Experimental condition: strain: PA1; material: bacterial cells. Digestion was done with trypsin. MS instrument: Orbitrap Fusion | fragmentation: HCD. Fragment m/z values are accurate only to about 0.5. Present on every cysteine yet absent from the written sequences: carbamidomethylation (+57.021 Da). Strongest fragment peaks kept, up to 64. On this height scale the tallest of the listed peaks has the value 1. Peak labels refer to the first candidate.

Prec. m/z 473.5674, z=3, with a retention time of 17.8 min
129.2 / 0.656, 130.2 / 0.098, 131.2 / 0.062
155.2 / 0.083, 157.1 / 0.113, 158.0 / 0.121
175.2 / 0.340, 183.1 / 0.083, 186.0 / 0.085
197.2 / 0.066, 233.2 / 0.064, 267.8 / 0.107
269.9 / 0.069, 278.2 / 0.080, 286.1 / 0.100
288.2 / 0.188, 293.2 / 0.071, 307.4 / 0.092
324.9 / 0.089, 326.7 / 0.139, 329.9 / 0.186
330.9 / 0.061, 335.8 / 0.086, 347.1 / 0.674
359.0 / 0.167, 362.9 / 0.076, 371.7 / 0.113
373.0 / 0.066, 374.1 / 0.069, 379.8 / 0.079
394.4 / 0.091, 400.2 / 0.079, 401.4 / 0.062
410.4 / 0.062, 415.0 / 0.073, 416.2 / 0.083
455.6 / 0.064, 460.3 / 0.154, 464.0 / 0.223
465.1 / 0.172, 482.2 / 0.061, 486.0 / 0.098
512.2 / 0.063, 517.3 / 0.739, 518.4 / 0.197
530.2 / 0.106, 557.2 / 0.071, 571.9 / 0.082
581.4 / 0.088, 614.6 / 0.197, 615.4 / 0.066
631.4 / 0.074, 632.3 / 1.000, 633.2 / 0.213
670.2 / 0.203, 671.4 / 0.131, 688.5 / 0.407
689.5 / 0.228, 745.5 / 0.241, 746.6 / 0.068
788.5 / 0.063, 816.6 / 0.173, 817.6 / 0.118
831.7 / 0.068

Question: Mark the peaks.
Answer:
y6: 632.3
y5: 517.3
y3: 347.1
b2 or b3^2: 129.2
b8: 688.5
y1: 175.2
b8 M+1: 689.5
y6 M+1: 633.2
y5 M+1: 518.4
y4: 460.3
b6: 530.2
b7-H2O^2: 307.4
b9^2: 394.4
b8-H2O^2: 335.8
b7: 631.4
y8: 788.5
b6-H2O: 512.2

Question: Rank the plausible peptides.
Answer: AGKGSETGVDGIGDR
Estimated confidence: 99%
Close rivals: none found